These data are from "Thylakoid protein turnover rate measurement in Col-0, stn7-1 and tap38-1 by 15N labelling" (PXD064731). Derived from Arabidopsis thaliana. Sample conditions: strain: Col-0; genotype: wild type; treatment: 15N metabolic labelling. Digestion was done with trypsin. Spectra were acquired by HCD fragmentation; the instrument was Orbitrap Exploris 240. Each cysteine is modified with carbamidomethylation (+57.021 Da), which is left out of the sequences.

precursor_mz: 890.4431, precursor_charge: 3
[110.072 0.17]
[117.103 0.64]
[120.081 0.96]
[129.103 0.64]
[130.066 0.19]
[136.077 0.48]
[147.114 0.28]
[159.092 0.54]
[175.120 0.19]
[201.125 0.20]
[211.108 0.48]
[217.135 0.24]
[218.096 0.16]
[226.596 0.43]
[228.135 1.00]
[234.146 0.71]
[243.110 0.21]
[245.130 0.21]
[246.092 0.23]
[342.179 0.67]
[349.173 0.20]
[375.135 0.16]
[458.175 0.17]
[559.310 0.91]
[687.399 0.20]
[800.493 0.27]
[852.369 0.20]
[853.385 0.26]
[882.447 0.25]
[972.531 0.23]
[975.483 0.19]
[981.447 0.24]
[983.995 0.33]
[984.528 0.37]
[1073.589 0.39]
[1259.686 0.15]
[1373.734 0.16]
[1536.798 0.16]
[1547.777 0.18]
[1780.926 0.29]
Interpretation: VQNMETWPFYNSVTGDIKPLN(+0.98)SK (99%)
PTMs: deamidation on N21 | Formula: C120H181N29O38S | Matched intensity: 75% | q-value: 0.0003
Annotation:
immonium F	120.081
y1-H2O	129.103
immonium Y	136.077
y1	147.114
immonium W	159.092
VT internal	201.125
b2-NH3	211.108
PF-CO internal	217.135
NM-CO internal	218.096
b2	228.135
y2	234.146
QN internal	243.110
PF internal	245.130
NM internal	246.092
b3	342.179
y3	349.173
NME internal	375.135
y5	559.310
y7	800.493
y16-NH3 2+	882.447
y17-NH3 2+	975.483
y17 2+	983.995
y10	1073.589
y12	1259.686
y13	1373.734
y14	1536.798
y16	1780.926